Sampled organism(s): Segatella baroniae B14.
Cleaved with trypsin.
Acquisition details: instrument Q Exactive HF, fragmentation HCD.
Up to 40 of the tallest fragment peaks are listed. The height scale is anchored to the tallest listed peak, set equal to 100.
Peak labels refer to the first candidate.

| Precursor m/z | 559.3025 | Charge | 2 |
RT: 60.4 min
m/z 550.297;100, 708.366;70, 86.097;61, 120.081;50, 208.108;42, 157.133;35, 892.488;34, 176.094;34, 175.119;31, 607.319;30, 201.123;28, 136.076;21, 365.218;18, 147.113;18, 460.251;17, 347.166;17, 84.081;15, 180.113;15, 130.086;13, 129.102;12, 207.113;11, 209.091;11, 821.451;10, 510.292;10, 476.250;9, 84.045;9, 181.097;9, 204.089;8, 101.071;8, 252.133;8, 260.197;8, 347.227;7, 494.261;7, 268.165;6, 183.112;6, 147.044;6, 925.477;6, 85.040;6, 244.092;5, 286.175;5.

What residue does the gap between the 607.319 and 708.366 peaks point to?
That is a gap of 101.047, so it matches threonine (T) (residue mass 101.048).

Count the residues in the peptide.
Residues: 10.

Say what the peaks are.
y1 +R 175.12
y3 +GD 347.17
y4 +L 460.25
y5 +F 607.32
y6 +T 708.37
y7 +I 821.45
y8 +A 892.49
b2-H2O 208.11
b2-NH3 209.09
b5-NH3 494.26
b9-H2O 925.48
a1 101.07
parent-H2O++ 550.30
AIT-H2O internal 268.17
AIT internal 286.18
immonium Q-NH3 84.05
immonium L/I 86.10
immonium F 120.08

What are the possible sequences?
QPAITFLGDR, high

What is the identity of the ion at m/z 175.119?
The m/z 175.119 peak is y1, meaning the last residue (R), charge 1+.

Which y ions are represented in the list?
y1, y3, y4, y5, y6, y7 and y8.

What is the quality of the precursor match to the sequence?
The calculated value is m/z 559.3037, and the resulting error is -2.1 ppm.